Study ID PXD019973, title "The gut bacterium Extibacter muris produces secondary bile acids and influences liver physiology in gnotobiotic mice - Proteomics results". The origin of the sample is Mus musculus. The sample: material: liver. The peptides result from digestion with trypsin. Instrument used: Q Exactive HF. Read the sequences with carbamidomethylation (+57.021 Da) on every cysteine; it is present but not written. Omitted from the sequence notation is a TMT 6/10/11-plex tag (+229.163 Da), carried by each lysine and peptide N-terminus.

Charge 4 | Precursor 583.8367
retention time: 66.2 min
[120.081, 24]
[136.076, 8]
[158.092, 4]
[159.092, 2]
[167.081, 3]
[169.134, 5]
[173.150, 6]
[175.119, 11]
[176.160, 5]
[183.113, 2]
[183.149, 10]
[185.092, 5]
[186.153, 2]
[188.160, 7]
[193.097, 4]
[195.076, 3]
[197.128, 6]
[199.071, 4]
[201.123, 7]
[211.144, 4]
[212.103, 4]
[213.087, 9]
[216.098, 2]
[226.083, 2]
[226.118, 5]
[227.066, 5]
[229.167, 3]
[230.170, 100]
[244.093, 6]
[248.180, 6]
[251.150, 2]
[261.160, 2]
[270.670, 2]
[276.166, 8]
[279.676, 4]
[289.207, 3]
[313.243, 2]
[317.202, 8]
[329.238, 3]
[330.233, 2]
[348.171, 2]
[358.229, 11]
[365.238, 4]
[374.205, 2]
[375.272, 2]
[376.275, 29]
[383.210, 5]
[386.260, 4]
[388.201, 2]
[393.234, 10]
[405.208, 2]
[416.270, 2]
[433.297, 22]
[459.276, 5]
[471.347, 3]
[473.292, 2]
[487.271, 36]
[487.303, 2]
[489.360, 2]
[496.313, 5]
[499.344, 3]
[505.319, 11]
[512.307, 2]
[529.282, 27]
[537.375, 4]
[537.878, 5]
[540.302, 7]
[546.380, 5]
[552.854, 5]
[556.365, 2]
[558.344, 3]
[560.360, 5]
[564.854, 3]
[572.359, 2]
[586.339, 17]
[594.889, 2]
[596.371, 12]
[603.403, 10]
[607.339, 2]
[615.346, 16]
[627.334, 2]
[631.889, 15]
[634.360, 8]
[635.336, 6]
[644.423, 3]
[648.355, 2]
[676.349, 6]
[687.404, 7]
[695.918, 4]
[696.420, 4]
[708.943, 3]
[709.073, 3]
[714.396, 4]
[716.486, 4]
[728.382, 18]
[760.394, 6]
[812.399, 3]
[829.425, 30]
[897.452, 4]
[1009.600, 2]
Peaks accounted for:
376.275  y1 +K
505.319  y2 +E
634.360  y3 +E
496.313  y4++ +K
552.854  y5++ +L
596.371  y6++ +S
631.889  y7++ +A
695.918  y8++ +Q
358.229  b1 +Q
487.271  b2 +E
586.339  b3 +V
714.396  b4 +Q
829.425  b5 +D
487.303  y2-H2O
687.404  y8-NH3++
812.399  b5-NH3
330.233  a1
459.276  a2
558.344  a3
230.170  intact tag
696.420  y8++ M+1
Proposed sequence: QEVQDLQASLKEEK - 99%
Modified residues: only the fixed ones | Mass error: -3.3 ppm | Bond coverage: 13 of 13 | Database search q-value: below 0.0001 | Protein: Early endosome antigen 1 (Eea1, Q8BL66) | Position in protein: 90-103 | Organism: Mus musculus | Observed mass: 2331.318 Da